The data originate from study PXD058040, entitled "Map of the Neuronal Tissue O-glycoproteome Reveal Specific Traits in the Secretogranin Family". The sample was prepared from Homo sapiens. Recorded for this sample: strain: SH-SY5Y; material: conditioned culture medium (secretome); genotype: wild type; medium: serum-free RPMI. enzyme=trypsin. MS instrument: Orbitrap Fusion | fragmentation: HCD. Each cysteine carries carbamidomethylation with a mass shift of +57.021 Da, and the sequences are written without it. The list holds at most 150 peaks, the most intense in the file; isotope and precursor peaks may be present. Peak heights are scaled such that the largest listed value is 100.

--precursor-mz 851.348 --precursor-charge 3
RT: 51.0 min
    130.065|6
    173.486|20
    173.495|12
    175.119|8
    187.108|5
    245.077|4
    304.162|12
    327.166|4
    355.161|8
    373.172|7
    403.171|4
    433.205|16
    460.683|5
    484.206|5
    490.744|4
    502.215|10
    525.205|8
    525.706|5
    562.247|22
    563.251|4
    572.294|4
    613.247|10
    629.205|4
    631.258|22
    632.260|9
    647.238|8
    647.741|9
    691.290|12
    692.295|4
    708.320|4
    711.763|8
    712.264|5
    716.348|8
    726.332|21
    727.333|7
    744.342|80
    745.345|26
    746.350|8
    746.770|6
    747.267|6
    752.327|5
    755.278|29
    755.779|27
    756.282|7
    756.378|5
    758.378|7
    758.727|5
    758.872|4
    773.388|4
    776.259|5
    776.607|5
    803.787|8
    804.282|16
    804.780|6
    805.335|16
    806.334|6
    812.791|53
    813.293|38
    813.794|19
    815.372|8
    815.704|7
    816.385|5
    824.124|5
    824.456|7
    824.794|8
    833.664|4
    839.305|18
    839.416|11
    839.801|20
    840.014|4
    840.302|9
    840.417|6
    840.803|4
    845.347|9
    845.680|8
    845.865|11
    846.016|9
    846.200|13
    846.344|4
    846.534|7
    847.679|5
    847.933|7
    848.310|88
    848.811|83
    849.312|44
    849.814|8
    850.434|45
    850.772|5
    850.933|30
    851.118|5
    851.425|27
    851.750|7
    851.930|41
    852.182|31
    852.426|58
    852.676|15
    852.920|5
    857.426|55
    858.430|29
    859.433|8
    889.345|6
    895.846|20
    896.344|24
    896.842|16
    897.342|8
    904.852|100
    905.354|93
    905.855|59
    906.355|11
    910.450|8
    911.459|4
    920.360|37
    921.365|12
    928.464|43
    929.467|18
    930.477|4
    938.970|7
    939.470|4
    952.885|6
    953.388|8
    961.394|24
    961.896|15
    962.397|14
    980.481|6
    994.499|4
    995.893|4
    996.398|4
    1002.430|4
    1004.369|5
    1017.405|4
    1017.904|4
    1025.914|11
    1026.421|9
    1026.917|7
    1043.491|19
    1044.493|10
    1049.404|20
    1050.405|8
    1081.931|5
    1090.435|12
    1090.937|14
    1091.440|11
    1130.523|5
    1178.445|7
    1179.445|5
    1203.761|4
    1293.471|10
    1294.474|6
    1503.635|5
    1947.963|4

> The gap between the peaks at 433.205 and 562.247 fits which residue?
The spacing of 129.042 matches glutamate (E), whose residue mass is 129.043.

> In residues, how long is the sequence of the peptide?
22 amino acid residues.

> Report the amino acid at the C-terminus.
Arginine, symbol R.

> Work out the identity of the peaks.
904.852 is y15^2+, 905.354 is y15^2+ 13C, 848.310 is y14^2+, 848.811 is y14^2+ 13C, 744.342 is b7, 905.855 is y15^2+ 13C2, 857.426 is b8, 812.791 is y13^2+, 849.312 is y14^2+ 13C2, 928.464 is b9, 813.293 is y13^2+ 13C, 920.360 is y7, 858.430 is b8 13C, 755.278 is y12^2+, 755.779 is y12^2+ 13C, 745.345 is b7 13C, 896.344 is y15-17^2+, 961.394 is y16^2+, 562.247 is y4, 631.258 is b6, 726.332 is b7-18, 1049.404 is y8, 839.801 is y14-17^2+, 895.846 is y15-18^2+, 1043.491 is b10, 813.794 is y13^2+ 13C2, 929.467 is b9 13C, 839.305 is y14-18^2+, 805.335 is y6, 433.205 is y3, 804.282 is y13-17^2+, 896.842 is y15-17^2+ 13C, 961.896 is y16^2+ 13C, 1090.937 is y18^2+ 13C, 962.397 is y16^2+ 13C2, 921.365 is y7 13C, 304.162 is y2, 691.290 is y5, 1090.435 is y18^2+, 1025.914 is y17^2+, 1091.440 is y18^2+ 13C2, 906.355 is y15^2+ 13C3, 839.416 is b8-18, 502.215 is b5, 1044.493 is b10 13C, 1293.471 is y10, 613.247 is b6-18, 845.347 is prec-18^3+, 1026.421 is y17^2+ 13C, 840.302 is y14-17^2+ 13C, 632.260 is b6 13C, 647.741 is y10^2+ 13C, 846.016 is prec-18^3+ 13C2, 910.450 is b9-18, 711.763 is y11^2+, 849.814 is y14^2+ 13C3, 175.119 is y1, 845.680 is prec-18^3+ 13C, 525.205 is y8^2+, 647.238 is y10^2+, 897.342 is y15-17^2+ 13C2, 859.433 is b8 13C2, 1050.405 is y8 13C, 803.787 is y13-18^2+, 953.388 is y16-17^2+ 13C, 716.348 is a7, 355.161 is b4-18, 746.350 is b7 13C2, 373.172 is b4, 756.282 is y12^2+ 13C2, 727.333 is b7-18 13C, 1026.917 is y17^2+ 13C2, 1178.445 is y9, 747.267 is y12-17^2+ 13C, 806.334 is y6 13C, 1294.474 is y10 13C, 804.780 is y13-17^2+ 13C, 746.770 is y12-17^2+, 952.885 is y16-17^2+, 525.706 is y8^2+ 13C, 1179.445 is y9 13C, 712.264 is y11^2+ 13C, 460.683 is y7^2+, 1081.931 is y18-17^2+, 1130.523 is b11, 1503.635 is b14, 484.206 is b5-18, 692.295 is y5 13C, 1017.405 is y17-17^2+, 403.171 is y6^2+, 245.077 is internal ED, 840.803 is y14-17^2+ 13C2, 1017.904 is y17-17^2+ 13C, 911.459 is b9-18 13C, 846.344 is prec-18^3+ 13C3, 563.251 is y4 13C, 930.477 is b9 13C2

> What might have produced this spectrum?
GDSIEEILADSEDEEDNEEEER
Assignment confidence: 0.99